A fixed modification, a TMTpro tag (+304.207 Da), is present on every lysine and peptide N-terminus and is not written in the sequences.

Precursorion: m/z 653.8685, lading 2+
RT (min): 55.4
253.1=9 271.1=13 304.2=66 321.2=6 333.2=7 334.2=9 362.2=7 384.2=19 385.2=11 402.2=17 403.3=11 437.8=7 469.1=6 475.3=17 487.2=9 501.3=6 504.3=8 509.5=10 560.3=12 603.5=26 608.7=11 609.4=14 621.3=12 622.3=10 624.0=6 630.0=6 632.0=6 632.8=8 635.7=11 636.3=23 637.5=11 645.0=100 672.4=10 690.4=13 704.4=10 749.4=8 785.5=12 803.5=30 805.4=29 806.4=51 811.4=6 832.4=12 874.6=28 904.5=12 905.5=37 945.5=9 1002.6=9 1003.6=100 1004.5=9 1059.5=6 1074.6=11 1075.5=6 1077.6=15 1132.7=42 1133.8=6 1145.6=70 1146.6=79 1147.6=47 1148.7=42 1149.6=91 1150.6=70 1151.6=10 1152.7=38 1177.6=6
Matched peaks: y2 (304.2) | y4 (504.3) | y6 (704.4) | y7 (832.4) | y8 (945.5) | b1 (362.2) | b2 (475.3) | b3 (603.5) | b4 (690.4) | b5 (803.5) | b6 (874.6) | b7 (1003.6) | b8 (1132.7) | y4-NH3 (487.2) | b4-H2O (672.4) | b5-H2O (785.5) | a1 (334.2) | p-H2O(2+) (645.0) | b7 isotope (1004.5) | b8 isotope (1133.8)
Putative peptide: GLQSIAEER
ID confidence: very high, 99%
Chemical formula: C49[13C]7H96N14[15N]2O19
Precursor mass error: +0.9 ppm
Protein match: Large ribosomal subunit protein eL15 (RpL15, O17445)
Protein positions: 97-105
Stretches of unproven order: none

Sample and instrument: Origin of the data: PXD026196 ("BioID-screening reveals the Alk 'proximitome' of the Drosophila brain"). Species: Drosophila melanogaster. Sample details: material: larval brain; extract: streptavidin pull-down of biotinylated proteins. Digest: trypsin. Instrument: Orbitrap Fusion Lumos; fragmentation: CID. Expect fragment mass errors of up to 0.5 m/z.